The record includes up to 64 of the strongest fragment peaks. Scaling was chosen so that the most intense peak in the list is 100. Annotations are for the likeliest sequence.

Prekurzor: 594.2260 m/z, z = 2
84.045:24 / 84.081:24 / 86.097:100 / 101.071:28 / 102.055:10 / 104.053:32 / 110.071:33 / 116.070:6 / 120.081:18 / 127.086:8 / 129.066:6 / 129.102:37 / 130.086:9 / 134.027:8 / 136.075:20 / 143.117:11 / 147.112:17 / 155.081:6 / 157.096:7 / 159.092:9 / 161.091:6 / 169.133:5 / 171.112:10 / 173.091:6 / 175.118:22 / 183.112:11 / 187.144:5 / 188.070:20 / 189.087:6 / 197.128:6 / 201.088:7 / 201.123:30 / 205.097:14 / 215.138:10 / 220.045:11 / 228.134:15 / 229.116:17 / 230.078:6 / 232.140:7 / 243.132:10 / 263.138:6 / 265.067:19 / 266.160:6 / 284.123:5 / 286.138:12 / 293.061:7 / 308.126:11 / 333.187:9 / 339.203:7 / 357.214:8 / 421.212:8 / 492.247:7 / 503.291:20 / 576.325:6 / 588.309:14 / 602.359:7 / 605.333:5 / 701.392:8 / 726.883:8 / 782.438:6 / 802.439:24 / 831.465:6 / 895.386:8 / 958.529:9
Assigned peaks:
y1	147.112
y2	308.126
y3	421.212
y4	492.247
y5	605.333
y7	895.386
b2	293.061
y1-H2O	129.102
y1-NH3	130.086
y5-NH3	588.309
a2	265.067
imm E-H2O	84.045
imm K-NH3	84.081
imm L/I	86.097
imm E	102.055
imm M	104.053
Matches:
  MC(cm)C(cm)ELALC(cm)K (high, 99%)
Mods: carboxymethylation on C2, carboxymethylation on C3 and carboxymethylation on C8
Molecular formula: C46H78N10O18S4
Calculated mass: 1186.4378 Da
Mass error: -0.3 ppm
Intensity explained: 38%
Bond coverage: 6 of 8
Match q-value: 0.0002
Neutral mass: 1186.437 Da
Order not fixed by the main ion series: M1-C2, C3-E4

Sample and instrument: Species listed for the study: Callithrix jacchus and Mus musculus. The study tracks how the protein composition of the postsynaptic density changes during brain development in mice (2 to 12 weeks) and common marmosets (0 to 24 months) using label-free proteomics of purified postsynaptic density fractions. This dataset holds a single marmoset brain run, so it supports no within-dataset comparison. Sample conditions: health: normal; time: adult; extract: postsynaptic density fraction. Enzyme: trypsin. Fragment spectra were generated by HCD and measured on Q Exactive HF-X.